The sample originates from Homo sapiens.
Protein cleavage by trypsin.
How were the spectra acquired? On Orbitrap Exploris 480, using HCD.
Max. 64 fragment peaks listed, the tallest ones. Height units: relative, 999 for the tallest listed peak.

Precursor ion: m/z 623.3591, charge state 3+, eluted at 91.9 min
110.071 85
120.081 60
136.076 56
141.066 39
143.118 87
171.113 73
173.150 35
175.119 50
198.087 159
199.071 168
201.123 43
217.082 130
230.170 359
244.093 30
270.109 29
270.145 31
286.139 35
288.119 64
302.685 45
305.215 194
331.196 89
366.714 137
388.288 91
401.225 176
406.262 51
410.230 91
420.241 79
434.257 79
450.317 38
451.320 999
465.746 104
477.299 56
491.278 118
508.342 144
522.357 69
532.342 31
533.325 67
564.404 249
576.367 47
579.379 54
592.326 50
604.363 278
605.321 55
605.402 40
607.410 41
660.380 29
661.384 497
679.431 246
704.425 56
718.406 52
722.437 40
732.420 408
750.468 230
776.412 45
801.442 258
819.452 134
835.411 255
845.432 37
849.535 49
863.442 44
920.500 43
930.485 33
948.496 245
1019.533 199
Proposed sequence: [+304.2071]-EGLGASEAVADIK[+304.2071] 0.99
Chemical formula: C69[13C]14H140N16[15N]4O27
Monoisotopic mass: 1867.0548 Da
Bond coverage: 12 of 12
Protein match: Nitric oxide-associated protein 1 (NOA1, Q8NC60)
Species: Homo sapiens
Ion assignments: 451.320 y1 | 564.404 y2 | 679.431 y3 | 750.468 y4 | 849.535 y5 | 434.257 b1 | 491.278 b2 | 604.363 b3 | 661.384 b4 | 732.420 b5 | 819.452 b6 | 948.496 b7 | 1019.533 b8 | 801.442 b6-H2O | 930.485 b7-H2O | 406.262 a1 | 576.367 a3 | 704.425 a5 | 920.500 a7 | 143.118 internal-GL-CO | 171.113 internal-GL | 199.071 internal-SE-H2O | 217.082 internal-SE | 270.109 internal-ASE-H2O | 286.139 internal-VAD | 288.119 internal-ASE | 305.215 whole tag